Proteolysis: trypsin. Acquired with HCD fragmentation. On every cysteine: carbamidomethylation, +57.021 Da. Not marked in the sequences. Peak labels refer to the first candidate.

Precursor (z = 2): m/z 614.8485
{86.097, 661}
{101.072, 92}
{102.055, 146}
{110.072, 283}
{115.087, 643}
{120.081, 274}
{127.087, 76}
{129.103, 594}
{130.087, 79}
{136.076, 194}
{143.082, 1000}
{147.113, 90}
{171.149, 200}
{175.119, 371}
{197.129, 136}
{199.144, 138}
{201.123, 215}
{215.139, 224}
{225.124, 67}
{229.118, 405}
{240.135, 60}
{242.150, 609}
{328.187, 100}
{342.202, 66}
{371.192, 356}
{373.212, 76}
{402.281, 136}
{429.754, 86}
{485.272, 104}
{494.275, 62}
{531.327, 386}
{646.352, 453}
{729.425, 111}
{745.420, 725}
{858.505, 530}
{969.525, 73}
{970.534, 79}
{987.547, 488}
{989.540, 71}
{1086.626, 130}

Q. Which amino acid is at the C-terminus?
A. Arginine, R.

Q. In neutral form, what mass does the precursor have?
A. With 1.00728 as the proton mass, (m/z − 1.00728) × 2 = 1227.682 Da.

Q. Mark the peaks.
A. 143.082 b1; 745.420 y6; 86.097 immonium L/I; 115.087 a1; 242.150 b2; 858.505 y7; 987.547 y8; 646.352 y5; 229.118 internal VE; 531.327 y4; 175.119 y1; 371.192 b3; 201.123 internal VE-CO; 102.055 immonium E; 402.281 y3; 485.272 y8-H2O++; 328.187 internal IVD; 429.754 y7++; 373.212 y6++; 342.202 internal VEI; 494.275 y8++

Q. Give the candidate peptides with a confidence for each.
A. [+43.0058]-VVEIVDEKVR - 0.99

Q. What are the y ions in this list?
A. y1, y3, y4, y5, y6, y7 and y8.